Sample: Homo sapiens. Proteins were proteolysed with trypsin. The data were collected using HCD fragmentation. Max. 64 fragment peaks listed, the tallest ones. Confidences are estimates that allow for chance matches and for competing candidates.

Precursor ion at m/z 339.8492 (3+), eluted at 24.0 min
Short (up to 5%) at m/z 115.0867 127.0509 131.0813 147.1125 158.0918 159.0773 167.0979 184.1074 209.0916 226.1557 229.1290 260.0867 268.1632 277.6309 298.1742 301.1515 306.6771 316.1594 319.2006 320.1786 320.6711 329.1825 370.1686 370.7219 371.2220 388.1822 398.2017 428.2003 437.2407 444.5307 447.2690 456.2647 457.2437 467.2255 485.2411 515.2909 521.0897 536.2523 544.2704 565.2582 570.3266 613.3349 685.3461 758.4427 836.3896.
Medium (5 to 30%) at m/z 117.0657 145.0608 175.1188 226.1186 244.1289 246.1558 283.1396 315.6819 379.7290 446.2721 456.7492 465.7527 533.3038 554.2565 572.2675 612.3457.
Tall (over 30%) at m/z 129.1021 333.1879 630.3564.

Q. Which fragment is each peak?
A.
117.0657  a2
127.0509  b2-H2O
131.0813  internal-SA-CO
145.0608  b2
158.0918  y1-NH3
159.0773  internal-SA
167.0979  y3++
175.1188  y1
226.1557  internal-KP
229.1290  y2-NH3
244.1289  internal-DK
246.1558  y2
260.0867  b3
277.6309  b6-H2O++
298.1742  internal-PSL
301.1515  internal-GDK
306.6771  y6-H2O++
315.6819  y6++
316.1594  y3-NH3
333.1879  y3
370.1686  b4-H2O
370.7219  y7-H2O++
379.7290  y7++
388.1822  b4
398.2017  internal-GDKP
437.2407  y8++
446.2721  y4
456.7492  y9-H2O++
457.2437  y9-NH3++
465.7527  y9++
467.2255  b5-H2O
515.2909  y5-H2O
533.3038  y5
544.2704  a6
554.2565  b6-H2O
572.2675  b6
612.3457  y6-H2O
613.3349  y6-NH3
630.3564  y6
685.3461  b7

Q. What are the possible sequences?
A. SGDKPSLSAR
Confidence: 99%

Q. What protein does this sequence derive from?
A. T-cell surface glycoprotein CD8 alpha chain (CD8A, P01732), residues 224 to 233.

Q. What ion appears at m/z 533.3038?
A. Ion: y5. m/z: 533.3038. Corresponds to the last 5 residues (SLSAR), charge 1+.

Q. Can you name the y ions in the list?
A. y1, y2, y3, y4, y5, y6, y7, y8 and y9.